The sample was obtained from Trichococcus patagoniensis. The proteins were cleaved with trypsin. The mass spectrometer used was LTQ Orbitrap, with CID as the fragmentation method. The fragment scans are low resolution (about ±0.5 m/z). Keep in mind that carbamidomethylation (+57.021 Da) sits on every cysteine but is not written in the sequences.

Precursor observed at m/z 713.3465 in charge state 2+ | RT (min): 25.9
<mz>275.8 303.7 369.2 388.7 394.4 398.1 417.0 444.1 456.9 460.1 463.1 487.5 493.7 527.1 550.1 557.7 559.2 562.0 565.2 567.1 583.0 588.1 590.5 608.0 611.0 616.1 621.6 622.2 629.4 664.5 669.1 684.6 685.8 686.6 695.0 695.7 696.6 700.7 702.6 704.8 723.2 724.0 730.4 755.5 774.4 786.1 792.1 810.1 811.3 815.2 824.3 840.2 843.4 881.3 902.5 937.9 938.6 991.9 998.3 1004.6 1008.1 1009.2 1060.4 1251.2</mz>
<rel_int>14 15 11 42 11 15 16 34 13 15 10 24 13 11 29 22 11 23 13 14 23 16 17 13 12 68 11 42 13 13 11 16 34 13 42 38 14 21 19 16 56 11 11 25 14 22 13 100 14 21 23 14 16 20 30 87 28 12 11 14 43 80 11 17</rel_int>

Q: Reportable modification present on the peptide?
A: Yes. On the peptide: oxidation on M11.

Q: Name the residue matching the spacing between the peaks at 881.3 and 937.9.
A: A residue mass of 57.0, that of glycine (G), matches the observed gap of 56.6.

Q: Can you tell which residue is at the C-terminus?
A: R, arginine.

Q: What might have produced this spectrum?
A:
1. VFGLAGASTGM(+15.99)NER, probability 99%

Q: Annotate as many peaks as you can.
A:
810.1 y7
937.9 y9
1009.2 y10
616.1 b7
723.2 y6
1008.1 b11
622.2 y5
881.3 y8
1251.2 b13
417.0 b4
460.1 a5
792.1 y7-H2O
565.2 y4
527.1 b6-H2O

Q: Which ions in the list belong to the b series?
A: b4, b7, b11 and b13.

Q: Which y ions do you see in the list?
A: y4, y5, y6, y7, y8, y9 and y10.